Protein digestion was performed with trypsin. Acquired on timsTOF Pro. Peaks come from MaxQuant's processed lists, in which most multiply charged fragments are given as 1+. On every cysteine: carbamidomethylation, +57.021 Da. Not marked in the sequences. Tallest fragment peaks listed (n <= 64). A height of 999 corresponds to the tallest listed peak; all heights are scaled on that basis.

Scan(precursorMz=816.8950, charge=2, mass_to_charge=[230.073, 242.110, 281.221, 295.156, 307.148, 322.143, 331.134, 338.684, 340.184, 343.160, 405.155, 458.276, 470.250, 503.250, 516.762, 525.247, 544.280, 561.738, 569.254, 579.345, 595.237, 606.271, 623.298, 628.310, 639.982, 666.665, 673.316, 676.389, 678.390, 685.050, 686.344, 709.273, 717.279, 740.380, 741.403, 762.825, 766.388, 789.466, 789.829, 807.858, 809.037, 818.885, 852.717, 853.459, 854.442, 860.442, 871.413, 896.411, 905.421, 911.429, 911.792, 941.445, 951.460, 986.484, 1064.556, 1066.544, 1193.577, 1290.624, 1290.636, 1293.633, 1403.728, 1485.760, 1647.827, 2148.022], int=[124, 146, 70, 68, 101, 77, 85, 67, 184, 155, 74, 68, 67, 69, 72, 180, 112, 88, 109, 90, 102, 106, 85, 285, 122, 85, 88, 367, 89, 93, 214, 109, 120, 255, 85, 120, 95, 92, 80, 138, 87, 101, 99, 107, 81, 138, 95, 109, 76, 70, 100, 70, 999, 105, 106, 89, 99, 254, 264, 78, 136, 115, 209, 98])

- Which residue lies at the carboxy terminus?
  K = lysine.

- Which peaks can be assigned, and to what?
  m/z 307.148: y2
m/z 525.247: y4
m/z 951.460: y8
m/z 1064.556: y9
m/z 1193.577: y10
m/z 1290.636: y11
m/z 1403.728: y12
m/z 230.073: b2
m/z 343.160: b3
m/z 569.254: b5
m/z 340.184: int(IPE)

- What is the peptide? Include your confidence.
  NDIPEIPESIAFCK [very strong]

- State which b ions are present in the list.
  b2, b3 and b5.

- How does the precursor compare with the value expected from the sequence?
  The error is -6.8 ppm, given a calculated m/z of 816.9005.

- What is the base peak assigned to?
  That peak, m/z 951.460, is y8: the last 8 residues (PESIAFCK), charge 1+.

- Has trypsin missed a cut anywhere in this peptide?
  None present.